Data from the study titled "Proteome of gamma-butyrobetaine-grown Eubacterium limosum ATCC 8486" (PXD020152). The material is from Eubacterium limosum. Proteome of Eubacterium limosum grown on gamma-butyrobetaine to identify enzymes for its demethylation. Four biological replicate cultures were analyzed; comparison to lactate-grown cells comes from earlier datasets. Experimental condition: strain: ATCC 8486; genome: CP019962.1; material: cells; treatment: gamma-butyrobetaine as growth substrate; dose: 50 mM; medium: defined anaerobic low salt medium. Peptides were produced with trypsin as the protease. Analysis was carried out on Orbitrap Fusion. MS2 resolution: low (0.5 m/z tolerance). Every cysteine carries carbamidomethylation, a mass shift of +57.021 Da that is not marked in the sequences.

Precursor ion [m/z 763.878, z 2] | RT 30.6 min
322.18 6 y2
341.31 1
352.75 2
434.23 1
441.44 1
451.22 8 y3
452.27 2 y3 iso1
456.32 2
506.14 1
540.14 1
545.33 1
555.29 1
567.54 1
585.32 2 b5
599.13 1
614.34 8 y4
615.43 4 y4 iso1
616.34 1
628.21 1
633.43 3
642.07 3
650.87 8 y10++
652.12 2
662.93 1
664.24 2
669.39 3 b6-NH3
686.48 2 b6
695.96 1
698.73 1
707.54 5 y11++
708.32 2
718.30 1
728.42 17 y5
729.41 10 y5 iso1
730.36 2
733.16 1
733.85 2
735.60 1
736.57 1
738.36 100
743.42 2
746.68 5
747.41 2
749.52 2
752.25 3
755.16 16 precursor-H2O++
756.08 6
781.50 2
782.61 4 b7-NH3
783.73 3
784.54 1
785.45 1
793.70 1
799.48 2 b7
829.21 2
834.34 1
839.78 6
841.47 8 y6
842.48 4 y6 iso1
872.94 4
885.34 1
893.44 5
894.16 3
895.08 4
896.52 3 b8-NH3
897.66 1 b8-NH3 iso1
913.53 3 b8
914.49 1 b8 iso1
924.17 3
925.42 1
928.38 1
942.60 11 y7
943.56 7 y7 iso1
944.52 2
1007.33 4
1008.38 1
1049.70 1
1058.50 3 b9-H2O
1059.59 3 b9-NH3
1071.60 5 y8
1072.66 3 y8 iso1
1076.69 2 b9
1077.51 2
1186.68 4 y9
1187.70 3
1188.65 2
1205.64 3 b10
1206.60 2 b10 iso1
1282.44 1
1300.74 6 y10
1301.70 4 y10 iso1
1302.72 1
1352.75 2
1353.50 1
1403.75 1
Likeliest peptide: LLNDETLNYEFR - 0.99
Modifications: none
Elemental formula: C68H103N17O23
Share of listed intensity explained: 43%
Backbone bonds with an ion: 10 of 11
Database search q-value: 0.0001
Order not shown by the fragments: F11-R12